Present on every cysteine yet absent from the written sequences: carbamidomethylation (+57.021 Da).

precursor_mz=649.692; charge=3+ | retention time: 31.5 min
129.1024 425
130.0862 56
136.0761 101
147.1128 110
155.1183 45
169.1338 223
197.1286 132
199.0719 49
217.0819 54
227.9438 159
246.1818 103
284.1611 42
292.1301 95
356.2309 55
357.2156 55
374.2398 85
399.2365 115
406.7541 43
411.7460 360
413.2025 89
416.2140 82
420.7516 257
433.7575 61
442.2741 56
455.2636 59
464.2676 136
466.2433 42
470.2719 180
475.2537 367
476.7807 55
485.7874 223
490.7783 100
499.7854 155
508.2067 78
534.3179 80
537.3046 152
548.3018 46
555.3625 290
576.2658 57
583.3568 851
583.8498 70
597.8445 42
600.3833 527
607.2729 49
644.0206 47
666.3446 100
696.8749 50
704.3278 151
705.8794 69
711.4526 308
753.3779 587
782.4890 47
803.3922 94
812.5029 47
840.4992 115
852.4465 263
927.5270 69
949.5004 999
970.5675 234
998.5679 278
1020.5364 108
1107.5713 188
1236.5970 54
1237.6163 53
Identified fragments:
| m/z | ion |
|---|---|
| 147.1128 | y1 +K |
| 246.1818 | y2 +V |
| 374.2398 | y3 +Q |
| 537.3046 | y4 +Y |
| 666.3446 | y5 +E |
| 753.3779 | y6 +S |
| 852.4465 | y7 +V |
| 949.5004 | y8 +P |
| 475.2537 | y8++ |
| 1020.5364 | y9 +A |
| 1107.5713 | y10 +S |
| 399.2365 | b3 +RLE |
| 470.2719 | b4 +A |
| 583.3568 | b5 +L |
| 711.4526 | b6 +K |
| 356.2309 | b6++ |
| 840.4992 | b7 +E |
| 420.7516 | b7++ |
| 927.5270 | b8 +S |
| 464.2676 | b8++ |
| 998.5679 | b9 +A |
| 499.7854 | b9++ |
| 597.8445 | b11++ +PV |
| 705.8794 | b13++ +SE |
| 129.1024 | y1-H2O |
| 130.0862 | y1-NH3 |
| 357.2156 | y3-NH3 |
| 466.2433 | y8-H2O++ |
| 411.7460 | b7-H2O++ |
| 455.2636 | b8-H2O++ |
| 490.7783 | b9-H2O++ |
| 696.8749 | b13-H2O++ |
| 555.3625 | a5 |
| 812.5029 | a7 |
| 970.5675 | a9 |
| 644.0206 | p-NH3+++ |
| 169.1338 | int. PV-CO |
| 197.1286 | int. PV |
| 199.0719 | int. ES-H2O |
| 217.0819 | int. ES |
| 284.1611 | int. PVS |
| 292.1301 | int. YQ |
| 413.2025 | int. PVSE |
| 416.2140 | int. KESA |
| 508.2067 | int. SEYQ |
| 576.2658 | int. PVSEY |
| 704.3278 | int. PVSEYQ |
| 136.0761 | imm(Y) |
Putative peptide: RLEALKESAPVSEYQVK [99%]
Mods: none | Chemical formula: C86H143N23O28 | Calculated monoisotopic mass: 1946.0473 Da | Cleavages seen: 14 of 16 | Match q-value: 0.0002 | Source protein: Apolipoprotein A-I (Apoa1, G5BQH5)

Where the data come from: Species in the dataset: Mus musculus and Heterocephalus glaber. Sample conditions: extract: in-gel tryptic digest. The protein sample was treated with trypsin for digestion. The mass spectrometer used was Orbitrap Exploris 480, with HCD as the fragmentation method.